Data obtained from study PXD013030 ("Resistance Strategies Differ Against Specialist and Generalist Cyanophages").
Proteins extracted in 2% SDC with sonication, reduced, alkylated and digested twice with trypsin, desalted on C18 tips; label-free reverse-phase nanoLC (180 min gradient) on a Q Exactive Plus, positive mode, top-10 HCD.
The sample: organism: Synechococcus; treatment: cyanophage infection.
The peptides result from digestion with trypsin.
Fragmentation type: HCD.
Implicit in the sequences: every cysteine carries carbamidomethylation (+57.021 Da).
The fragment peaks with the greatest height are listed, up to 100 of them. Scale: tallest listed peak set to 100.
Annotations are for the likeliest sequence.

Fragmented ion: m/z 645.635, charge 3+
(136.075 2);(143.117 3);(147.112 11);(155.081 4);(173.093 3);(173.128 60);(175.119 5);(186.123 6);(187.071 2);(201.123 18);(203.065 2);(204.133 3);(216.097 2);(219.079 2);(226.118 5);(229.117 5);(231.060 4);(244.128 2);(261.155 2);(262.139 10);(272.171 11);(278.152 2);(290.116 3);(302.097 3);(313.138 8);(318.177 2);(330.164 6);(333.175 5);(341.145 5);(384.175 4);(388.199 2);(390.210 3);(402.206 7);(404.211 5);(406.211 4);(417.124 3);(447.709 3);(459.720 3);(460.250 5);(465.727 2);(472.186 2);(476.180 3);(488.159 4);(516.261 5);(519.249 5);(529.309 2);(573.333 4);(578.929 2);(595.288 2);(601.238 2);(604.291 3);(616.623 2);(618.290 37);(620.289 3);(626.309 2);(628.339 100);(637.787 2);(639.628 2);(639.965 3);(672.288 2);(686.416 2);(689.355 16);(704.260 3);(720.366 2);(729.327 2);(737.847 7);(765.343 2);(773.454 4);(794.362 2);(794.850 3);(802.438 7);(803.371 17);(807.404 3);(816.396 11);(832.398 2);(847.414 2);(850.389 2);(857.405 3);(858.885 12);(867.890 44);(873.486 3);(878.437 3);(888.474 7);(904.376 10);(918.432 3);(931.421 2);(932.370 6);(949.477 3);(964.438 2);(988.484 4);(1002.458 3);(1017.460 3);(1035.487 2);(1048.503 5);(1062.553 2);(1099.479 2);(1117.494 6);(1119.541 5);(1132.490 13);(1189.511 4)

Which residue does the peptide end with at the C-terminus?
Residue: lysine (K).

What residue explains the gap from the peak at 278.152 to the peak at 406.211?
The interval measures 128.059 and matches glutamine (Q), residue mass 128.059.

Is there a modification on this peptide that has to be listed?
The answer is no.

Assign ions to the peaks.
147.11: y1
173.13: a2
186.12: int(GK)
201.12: b2
203.07: int(DD-CO)
229.12: int(DL)
231.06: int(DD)
278.15: y2
330.16: b3
341.15: int(PDQ)
388.20: y3-H2O
402.21: y7²⁺
406.21: y3
459.72: y8²⁺
472.19: int(PDQM)
516.26: y9²⁺
578.93: y15³⁺
616.62: y16³⁺
618.29: y5
639.63: parent-H2O³⁺
639.97: parent-H2O³⁺ 13C
737.85: y13²⁺
765.34: b14²⁺
794.36: y14-H2O²⁺
794.85: y14-NH3²⁺
803.37: y14²⁺
858.89: y15-H2O²⁺
867.89: y15²⁺
904.38: b8
918.43: y8
1017.46: b9
1132.49: b10
1189.51: b11

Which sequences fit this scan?
SIEMGRDDLDGKPDQMK
Conf.: confident